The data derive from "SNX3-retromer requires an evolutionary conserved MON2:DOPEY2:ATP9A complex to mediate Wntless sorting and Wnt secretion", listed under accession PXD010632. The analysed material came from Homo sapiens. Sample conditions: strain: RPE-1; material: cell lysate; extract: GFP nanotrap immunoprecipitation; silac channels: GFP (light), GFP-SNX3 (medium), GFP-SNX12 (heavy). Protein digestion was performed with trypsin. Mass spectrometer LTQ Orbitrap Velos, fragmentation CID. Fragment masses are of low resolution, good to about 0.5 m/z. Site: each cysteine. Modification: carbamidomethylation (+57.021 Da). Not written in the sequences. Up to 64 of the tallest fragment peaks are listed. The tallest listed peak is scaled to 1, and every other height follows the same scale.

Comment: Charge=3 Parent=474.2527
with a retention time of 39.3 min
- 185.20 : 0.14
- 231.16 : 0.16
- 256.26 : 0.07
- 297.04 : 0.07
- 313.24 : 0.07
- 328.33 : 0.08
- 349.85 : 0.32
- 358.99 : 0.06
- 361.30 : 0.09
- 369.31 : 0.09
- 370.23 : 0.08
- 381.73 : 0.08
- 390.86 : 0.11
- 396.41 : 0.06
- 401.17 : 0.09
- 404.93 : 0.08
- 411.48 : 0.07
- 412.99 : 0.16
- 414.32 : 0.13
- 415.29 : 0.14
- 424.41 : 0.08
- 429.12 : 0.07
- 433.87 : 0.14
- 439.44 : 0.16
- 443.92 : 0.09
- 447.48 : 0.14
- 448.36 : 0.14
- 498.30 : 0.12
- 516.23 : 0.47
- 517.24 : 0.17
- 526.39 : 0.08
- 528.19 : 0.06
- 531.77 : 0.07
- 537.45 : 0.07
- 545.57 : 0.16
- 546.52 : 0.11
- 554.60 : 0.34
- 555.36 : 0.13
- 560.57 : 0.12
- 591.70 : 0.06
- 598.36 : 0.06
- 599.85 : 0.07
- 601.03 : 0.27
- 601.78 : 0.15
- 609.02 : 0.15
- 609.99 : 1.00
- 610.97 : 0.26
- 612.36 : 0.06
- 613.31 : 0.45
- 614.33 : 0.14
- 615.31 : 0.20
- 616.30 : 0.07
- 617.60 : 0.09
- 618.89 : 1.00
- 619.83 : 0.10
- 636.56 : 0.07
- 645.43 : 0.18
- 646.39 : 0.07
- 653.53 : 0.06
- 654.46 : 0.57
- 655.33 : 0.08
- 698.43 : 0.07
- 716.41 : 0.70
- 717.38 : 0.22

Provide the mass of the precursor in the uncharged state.
Applying (m/z − 1.00728) × 3 yields 1419.736 Da.

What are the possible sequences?
* LAQGHTTVDELAR[Label:13C(6)15N(4)]	99%

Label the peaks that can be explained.
618.89 y11²⁺ or b12²⁺, 609.99 b12-H2O²⁺ or y11-H2O²⁺, 654.46 y12²⁺, 613.31 y5, 554.60 y10²⁺, 185.20 y1 or b2, 614.33 y5 13C, 498.30 y4, 369.31 y3, 526.39 y9²⁺, 404.93 b8²⁺, 313.24 b3, 256.26 y2

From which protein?
Plectin (PLEC, Q15149), residues 2809 to 2821.